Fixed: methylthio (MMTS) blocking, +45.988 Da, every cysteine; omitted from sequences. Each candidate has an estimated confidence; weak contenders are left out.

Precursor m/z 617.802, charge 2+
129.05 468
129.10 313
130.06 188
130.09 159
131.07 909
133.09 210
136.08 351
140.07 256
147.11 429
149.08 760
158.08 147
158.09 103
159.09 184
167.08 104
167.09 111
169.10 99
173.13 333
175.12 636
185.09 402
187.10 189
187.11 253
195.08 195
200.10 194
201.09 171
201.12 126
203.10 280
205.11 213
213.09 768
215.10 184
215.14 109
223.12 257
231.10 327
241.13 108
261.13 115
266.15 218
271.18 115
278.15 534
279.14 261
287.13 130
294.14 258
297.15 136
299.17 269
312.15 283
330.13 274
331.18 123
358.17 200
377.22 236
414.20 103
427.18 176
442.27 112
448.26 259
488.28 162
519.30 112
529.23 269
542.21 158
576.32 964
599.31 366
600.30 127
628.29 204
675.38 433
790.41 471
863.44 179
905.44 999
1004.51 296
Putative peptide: ETVDDVGAAVMK - 99%
Formula: C51H87N13O20S
Calculated monoisotopic mass: 1233.5911 Da
Intensity explained: 44%
Backbone bonds with an ion: 10 of 11
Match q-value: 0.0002
Measured neutral mass: 1233.589 Da
Order not fixed by the main ion series: E1-T2
Fragment annotation:
129.05 468 unassigned
129.10 313 y1-H2O
130.06 188 unassigned
130.09 159 y1-NH3
131.07 909 unassigned
133.09 210 unassigned
136.08 351 unassigned
140.07 256 unassigned
147.11 429 y1
149.08 760 unassigned
158.08 147 unassigned
158.09 103 unassigned
159.09 184 unassigned
167.08 104 unassigned
167.09 111 unassigned
169.10 99 unassigned
173.13 333 unassigned
175.12 636 unassigned
185.09 402 unassigned
187.10 189 unassigned
187.11 253 unassigned
195.08 195 unassigned
200.10 194 int. GAA
201.09 171 unassigned
201.12 126 unassigned
203.10 280 a2
205.11 213 unassigned
213.09 768 b2-H2O
215.10 184 unassigned
215.14 109 unassigned
223.12 257 unassigned
231.10 327 b2
241.13 108 unassigned
261.13 115 unassigned
266.15 218 unassigned
271.18 115 unassigned
278.15 534 y2
279.14 261 unassigned
287.13 130 unassigned
294.14 258 unassigned
297.15 136 unassigned
299.17 269 int. VGAA
312.15 283 b3-H2O
330.13 274 int. VDD
331.18 123 unassigned
358.17 200 unassigned
377.22 236 y3
414.20 103 unassigned
427.18 176 b4-H2O
442.27 112 unassigned
448.26 259 y4
488.28 162 unassigned
519.30 112 y5
529.23 269 unassigned
542.21 158 b5-H2O
576.32 964 y6
599.31 366 unassigned
600.30 127 unassigned
628.29 204 unassigned
675.38 433 y7
790.41 471 y8
863.44 179 unassigned
905.44 999 y9
1004.51 296 y10

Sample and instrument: Sample source (organism): Marchantia polymorpha. Peptides were generated by digestion with trypsin. How were the spectra acquired? On Orbitrap Exploris 480, using HCD.